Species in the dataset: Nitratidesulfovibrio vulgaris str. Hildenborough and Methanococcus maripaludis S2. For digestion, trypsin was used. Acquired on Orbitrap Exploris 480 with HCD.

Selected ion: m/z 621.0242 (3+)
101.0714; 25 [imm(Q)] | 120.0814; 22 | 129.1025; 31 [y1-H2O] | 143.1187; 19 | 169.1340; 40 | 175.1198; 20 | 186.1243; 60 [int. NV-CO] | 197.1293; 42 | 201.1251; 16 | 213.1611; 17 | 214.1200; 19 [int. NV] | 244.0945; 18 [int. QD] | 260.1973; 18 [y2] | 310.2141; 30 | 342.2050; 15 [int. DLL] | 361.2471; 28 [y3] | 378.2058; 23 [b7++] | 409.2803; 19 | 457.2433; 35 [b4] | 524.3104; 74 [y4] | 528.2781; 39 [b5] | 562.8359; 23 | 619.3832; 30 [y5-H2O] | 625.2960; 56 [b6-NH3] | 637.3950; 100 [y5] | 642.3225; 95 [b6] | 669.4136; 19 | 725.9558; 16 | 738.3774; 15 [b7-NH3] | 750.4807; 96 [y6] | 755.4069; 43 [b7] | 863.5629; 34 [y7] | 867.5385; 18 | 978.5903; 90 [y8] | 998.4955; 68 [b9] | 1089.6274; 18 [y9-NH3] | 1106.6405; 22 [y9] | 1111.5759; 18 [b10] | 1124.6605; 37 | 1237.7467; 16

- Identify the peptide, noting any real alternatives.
  KDNVANLQDLLIYTLK - 99%

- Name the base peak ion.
  The ion y5 gives the peak at m/z 637.3950; it corresponds to the last 5 residues (IYTLK), charge 1+.

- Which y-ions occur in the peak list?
  y2, y3, y4, y5, y6, y7, y8 and y9.

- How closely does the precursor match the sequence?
  That is an error of +8.1 ppm, since the calculated m/z is 621.0192.